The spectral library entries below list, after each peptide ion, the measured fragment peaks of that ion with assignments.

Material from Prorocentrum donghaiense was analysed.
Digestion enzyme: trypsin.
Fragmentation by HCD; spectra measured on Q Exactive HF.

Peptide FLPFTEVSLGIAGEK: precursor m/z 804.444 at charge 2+
101.071 19
104.053 14
110.071 17
120.081 100 F immonium
129.066 8
129.102 39 y1-18
130.086 13 y1-17
136.075 37
143.117 7
147.112 23 y1
155.081 11
157.133 7
159.076 7
159.092 27
159.112 13
169.097 7
169.133 9
171.113 7
173.092 6
173.128 13
175.118 28
183.113 8
183.148 11
185.128 10
185.164 12
186.087 10
186.123 13
187.107 17
187.144 7
197.128 12
199.180 13
200.103 8
201.122 12
211.144 10
213.159 8
214.118 11
215.139 15
217.133 66
228.134 9
232.140 6
233.164 34 a2
240.133 7
242.150 8 int GIA
245.128 36
249.122 7
254.150 7
261.160 14 b2
304.388 7
313.186 8
328.164 9 int PFT-18
333.175 9 y3
346.175 14 int PFT
360.154 8
404.212 18 y4
457.209 8
475.219 12 int PFTE
574.321 21 y6
687.405 8 y7
774.433 30 y8
873.506 17 y9
1002.546 12 y10
1103.588 32 y11
1250.658 12 y12
1347.708 9 y13
Reliability: 90%